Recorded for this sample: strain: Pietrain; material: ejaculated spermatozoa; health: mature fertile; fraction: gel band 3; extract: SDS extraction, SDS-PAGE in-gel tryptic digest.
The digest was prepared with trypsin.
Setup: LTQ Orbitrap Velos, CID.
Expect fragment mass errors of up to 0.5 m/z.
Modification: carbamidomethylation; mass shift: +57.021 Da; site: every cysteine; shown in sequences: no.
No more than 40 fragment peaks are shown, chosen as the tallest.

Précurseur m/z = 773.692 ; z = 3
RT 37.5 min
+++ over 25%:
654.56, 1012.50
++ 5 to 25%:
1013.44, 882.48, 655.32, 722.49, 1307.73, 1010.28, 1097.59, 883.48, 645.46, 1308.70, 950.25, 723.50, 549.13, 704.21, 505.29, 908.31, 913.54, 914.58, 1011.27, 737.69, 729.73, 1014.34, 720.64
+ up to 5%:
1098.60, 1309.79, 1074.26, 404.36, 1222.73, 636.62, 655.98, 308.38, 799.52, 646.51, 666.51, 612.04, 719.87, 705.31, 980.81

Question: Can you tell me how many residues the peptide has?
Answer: Length: 21 residues.

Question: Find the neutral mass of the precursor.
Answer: Neutral mass: 2318.054 Da; formula: (m/z − 1.00728) × 3.

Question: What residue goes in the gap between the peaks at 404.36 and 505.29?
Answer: Gap of 100.93 observed, consistent with residue mass 101.05 for threonine (T).

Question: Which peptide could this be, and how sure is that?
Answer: GHILSGTSCVPLSQCGCTTQR (prob. 99%)

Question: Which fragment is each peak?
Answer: 404.36 [y3 +TQR] | 505.29 [y4 +T] | 722.49 [y6 +GC] | 882.48 [y7 +C] | 1097.59 [y9 +SQ] | 1307.73 [y11 +PL] | 654.56 [y11(2+)] | 704.21 [y12(2+) +V] | 950.25 [y17(2+)] | 308.38 [b3 +GHI] | 666.51 [b7] | 913.54 [b9 +SC] | 1012.50 [b10 +V] | 1222.73 [b12 +PL] | 612.04 [b12(2+)] | 1309.79 [b13 +S] | 799.52 [b15(2+) +QC] | 908.31 [b17(2+) +GC] | 645.46 [y11-H2O(2+)] | 723.50 [y6 isotope] | 883.48 [y7 isotope] | 1013.44 [b10 isotope] | 1098.60 [y9 isotope] | 1308.70 [y11 isotope]